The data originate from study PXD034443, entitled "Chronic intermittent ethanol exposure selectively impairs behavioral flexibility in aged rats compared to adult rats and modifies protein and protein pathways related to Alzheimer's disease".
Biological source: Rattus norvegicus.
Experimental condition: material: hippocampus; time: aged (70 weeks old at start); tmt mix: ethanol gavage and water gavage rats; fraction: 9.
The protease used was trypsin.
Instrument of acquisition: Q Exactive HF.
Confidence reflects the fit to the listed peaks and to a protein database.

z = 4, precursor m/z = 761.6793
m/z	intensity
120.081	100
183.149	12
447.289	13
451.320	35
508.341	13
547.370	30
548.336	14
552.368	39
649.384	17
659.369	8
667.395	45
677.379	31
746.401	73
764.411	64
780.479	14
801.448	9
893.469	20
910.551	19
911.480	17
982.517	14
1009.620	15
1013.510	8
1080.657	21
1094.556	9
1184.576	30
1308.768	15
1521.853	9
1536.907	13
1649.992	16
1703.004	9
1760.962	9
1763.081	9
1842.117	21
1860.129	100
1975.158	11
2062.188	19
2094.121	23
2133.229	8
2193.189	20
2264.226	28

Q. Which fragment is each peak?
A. {"y1 +K(tmtpro)": 451.320, "y2 +T": 552.368, "y3 +D": 667.395, "y4 +L": 780.479, "y11": 1536.907, "y12 +L": 1649.992, "y13 +I": 1763.081, "y14 +P": 1860.129, "y15 +D": 1975.158, "y16 +S": 2062.188, "y17 +A": 2133.229, "b2 +(tmtpro)-AA": 447.289, "b3 +T": 548.336, "b4 +E": 677.379, "b5 +S": 764.411, "b6 +F": 911.480, "b7 +A": 982.517, "b9 +SD": 1184.576, "b17": 2094.121, "b18 +V": 2193.189, "b19 +A": 2264.226, "y3-H2O": 649.384, "y14-H2O": 1842.117, "b4-H2O": 659.369, "b5-H2O": 746.401, "b6-H2O": 893.469, "imm(F)": 120.081}

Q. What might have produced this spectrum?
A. (tmtpro)-AATESFASDPILYRPVAVALDTK(tmtpro) (prob. 0.99)

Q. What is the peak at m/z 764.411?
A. That peak, m/z 764.411, is b5: the first 5 residues (AATES), charge 1+.